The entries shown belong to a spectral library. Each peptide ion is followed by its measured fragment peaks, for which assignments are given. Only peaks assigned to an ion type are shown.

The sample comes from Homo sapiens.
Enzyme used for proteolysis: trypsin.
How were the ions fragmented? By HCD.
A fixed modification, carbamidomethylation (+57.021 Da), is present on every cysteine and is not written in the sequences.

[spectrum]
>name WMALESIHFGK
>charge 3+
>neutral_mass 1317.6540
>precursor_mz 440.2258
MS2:
102.0551 [26%] immonium E
104.0529 [31%] immonium M
110.0712 [50%] immonium H
120.0807 [100%] immonium F
129.1020 [36%] y1-H2O+
130.0861 [20%] y1-NH3+
147.1121 [32%] y1+
157.1333 [47%] int(AL-CO)
159.0914 [88%] immonium W
175.0894 [21%] int(MA-CO)
185.1281 [23%] int(AL)
201.1235 [18%] int(SI)
203.0844 [19%] int(MA)
204.1338 [9%] y2+
215.1389 [16%] int(LE-CO)
243.1332 [14%] int(LE)
285.1346 [8%] int(HF)
290.1307 [8%] a2+
351.2023 [15%] y3+
488.2589 [37%] y4+
688.3754 [36%] y6+
799.4124 [9%] y7-H2O+
817.4159 [40%] y7+
930.4933 [17%] y8+
Match confidence: 99%